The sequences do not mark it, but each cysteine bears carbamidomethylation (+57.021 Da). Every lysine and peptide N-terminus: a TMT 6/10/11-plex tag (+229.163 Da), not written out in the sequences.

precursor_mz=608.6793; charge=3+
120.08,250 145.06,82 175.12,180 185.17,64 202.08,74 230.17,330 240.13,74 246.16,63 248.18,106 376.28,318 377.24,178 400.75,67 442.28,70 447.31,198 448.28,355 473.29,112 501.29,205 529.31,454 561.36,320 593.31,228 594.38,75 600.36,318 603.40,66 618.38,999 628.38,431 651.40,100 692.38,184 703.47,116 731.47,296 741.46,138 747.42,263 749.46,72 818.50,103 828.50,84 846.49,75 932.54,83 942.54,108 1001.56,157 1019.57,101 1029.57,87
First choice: FALGLSGGSLVSM(+15.99)LAR
Probability correct: 0.99
Error: -0.9 ppm; Explained intensity: 72%; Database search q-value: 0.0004; Measured neutral mass: 1823.016 Da; Residues whose order the peaks leave open: S12-L14
Peak identities: {"immonium F": 120.08, "int. SG": 145.06, "y1": 175.12, "int. SGG": 202.08, "cleaved tag": 230.17, "y2": 246.16, "b1": 377.24, "y4-CH4SO": 442.28, "b2": 448.28, "y5-CH4SO": 529.31, "b3": 561.36, "y5": 593.31, "b4": 618.38, "y6-CH4SO": 628.38, "y6": 692.38, "a5": 703.47, "b5": 731.47, "y7-CH4SO": 741.46, "b6": 818.50, "y8-CH4SO": 828.50, "b8": 932.54, "y10-CH4SO": 942.54, "b9-H2O": 1001.56, "b9": 1019.57, "y11-CH4SO": 1029.57}

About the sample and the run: Source species: Homo sapiens. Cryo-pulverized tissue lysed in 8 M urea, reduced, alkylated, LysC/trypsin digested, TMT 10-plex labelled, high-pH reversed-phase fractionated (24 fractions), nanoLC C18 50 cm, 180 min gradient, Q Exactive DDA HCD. Recorded for this sample: material: lung tissue; clinical group: never-smoker lung adenocarcinoma without EGFR or ALK alteration; extract: tryptic peptides, high-pH reversed-phase fraction, global proteome; fraction: 6. Protein digestion was performed with trypsin. Note that the data were acquired on Q Exactive with HCD fragmentation.